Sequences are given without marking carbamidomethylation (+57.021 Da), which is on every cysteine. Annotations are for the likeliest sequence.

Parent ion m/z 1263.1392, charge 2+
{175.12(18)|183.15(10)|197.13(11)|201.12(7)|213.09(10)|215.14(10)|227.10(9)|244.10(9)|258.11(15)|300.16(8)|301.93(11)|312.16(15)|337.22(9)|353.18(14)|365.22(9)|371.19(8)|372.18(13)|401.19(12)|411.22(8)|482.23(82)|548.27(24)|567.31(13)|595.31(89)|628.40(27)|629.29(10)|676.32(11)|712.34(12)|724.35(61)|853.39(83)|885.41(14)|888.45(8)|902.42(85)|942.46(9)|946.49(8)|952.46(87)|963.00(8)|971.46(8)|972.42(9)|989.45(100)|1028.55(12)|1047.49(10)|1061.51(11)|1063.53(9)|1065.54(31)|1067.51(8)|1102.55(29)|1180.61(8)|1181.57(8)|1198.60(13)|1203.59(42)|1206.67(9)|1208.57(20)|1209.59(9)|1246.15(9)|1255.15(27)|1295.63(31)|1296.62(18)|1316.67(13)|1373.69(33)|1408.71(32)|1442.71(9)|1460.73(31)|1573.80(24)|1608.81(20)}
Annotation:
548.27,y5
676.32,y6 +Q
902.42,y8 +PE
989.45,y9 +S
1102.55,y10 +L
1203.59,y11 +T
1316.67,y12 +L
1373.69,y13 +G
1460.73,y14 +S
1573.80,y15 +L
353.18,b3 +(pyro)-QIQ
482.23,b4 +E
595.31,b5 +L
724.35,b6 +E
853.39,b7 +E
952.46,b8 +V
1065.54,b9 +L
1209.59,b11 +SG
885.41,y8-NH3
972.42,y9-NH3
1442.71,y14-H2O
197.13,a2
567.31,a5
201.12,internal LS
215.14,internal LT
227.10,internal PE
244.10,internal NE
258.11,internal QE
371.19,internal IQE
372.18,internal ELE
Peptide: (pyro)-QIQELEEVLSGLTLSPEQGTNEK (almost certain)
Molecular formula: C108H177N27O42; Monoisotopic mass: 2524.2544 Da; Matched intensity: 69%; Cleavages seen: 15 of 22; Neutral mass: 2524.264 Da; Stretches of unproven order: Q1-Q3, P16-E17, G19-K23

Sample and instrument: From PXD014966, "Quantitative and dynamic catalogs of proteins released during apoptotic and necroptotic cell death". Source species: Homo sapiens. Sample details: time: 7 h; method: label-free. Digestion of the proteins employed trypsin. Peptides were fragmented with HCD.